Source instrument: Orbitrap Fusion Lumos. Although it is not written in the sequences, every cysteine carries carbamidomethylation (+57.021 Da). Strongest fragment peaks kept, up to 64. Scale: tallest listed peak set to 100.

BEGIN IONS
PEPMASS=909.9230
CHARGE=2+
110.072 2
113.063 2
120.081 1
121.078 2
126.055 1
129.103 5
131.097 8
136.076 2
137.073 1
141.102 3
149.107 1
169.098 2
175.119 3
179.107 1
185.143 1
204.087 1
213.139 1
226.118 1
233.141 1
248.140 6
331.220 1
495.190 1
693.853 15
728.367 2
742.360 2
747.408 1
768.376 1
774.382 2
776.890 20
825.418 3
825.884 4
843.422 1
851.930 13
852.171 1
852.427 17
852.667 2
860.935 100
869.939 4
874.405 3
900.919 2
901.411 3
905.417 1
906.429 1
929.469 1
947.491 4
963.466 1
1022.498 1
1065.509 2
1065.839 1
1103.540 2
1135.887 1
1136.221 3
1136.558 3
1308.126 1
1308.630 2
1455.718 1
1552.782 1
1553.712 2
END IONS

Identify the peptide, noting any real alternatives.
  APPS[Phospho]PLNDAESLSERR - 99%

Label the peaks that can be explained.
175.119 y(1) | 331.220 y(2) | 747.408 y(6) | 947.491 y(8) | 693.853 y(12)++ | 1553.712 y(13) | 825.884 y(14)++ | 874.405 y(15)++ | 169.098 b(2) | 1455.718 y(13)-H3PO4 | 728.367 y(13)-H3PO4++ | 1552.782 y(14)-H3PO4 | 776.890 y(14)-H3PO4++ | 825.418 y(15)-H3PO4++ | 248.140 b(3)-H2O | 774.382 b(8)-H3PO4 | 141.102 a(2) | 860.935 precursor-H3PO4++ | 900.919 precursor-H2O++ | 901.411 precursor-NH3++

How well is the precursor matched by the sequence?
The mass error is +0.3 ppm, as the calculated m/z is 909.9227.

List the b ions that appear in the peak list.
b2.